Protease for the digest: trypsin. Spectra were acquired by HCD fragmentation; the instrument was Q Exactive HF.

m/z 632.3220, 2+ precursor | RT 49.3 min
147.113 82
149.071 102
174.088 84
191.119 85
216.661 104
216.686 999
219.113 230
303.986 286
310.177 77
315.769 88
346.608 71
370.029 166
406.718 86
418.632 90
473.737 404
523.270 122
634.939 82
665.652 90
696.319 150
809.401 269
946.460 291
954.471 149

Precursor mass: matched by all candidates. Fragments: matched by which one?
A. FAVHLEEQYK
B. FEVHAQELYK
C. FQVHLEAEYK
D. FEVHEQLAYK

A
b and y ions that find a matching peak: 9 for A, 3 for B, 3 for C and 3 for D.

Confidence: 0.99
Marked peaks:
- 473.737: y7++
- 946.460: y7
- 809.401: y6
- 219.113: b2
- 696.319: y5
- 954.471: b8
- 523.270: y8++
- 191.119: a2
- 147.113: y1
- 310.177: y2